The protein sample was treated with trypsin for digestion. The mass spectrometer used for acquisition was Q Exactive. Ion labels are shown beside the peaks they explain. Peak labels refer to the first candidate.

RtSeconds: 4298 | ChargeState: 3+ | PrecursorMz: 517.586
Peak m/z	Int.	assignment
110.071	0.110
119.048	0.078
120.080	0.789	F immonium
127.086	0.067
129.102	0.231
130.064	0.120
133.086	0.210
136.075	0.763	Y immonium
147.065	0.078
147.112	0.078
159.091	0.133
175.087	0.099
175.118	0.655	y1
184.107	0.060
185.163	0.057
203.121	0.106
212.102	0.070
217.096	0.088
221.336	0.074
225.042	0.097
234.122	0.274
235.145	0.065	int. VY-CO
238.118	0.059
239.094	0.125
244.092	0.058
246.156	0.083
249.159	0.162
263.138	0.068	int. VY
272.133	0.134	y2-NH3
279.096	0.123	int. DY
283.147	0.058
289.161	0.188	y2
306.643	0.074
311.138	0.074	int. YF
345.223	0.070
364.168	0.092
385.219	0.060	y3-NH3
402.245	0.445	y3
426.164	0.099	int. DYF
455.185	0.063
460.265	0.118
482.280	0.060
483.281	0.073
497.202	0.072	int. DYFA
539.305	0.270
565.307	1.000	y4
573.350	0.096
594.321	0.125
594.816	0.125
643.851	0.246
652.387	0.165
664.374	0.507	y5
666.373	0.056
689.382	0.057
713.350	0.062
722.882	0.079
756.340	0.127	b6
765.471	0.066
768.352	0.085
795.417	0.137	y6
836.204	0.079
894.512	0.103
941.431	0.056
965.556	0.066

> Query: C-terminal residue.
R (arginine).

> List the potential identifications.
MKDYFAMVYLNR [99%]

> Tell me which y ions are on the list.
y1, y2, y3, y4, y5 and y6.

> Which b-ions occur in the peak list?
b6.

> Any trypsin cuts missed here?
1 missed: after K2.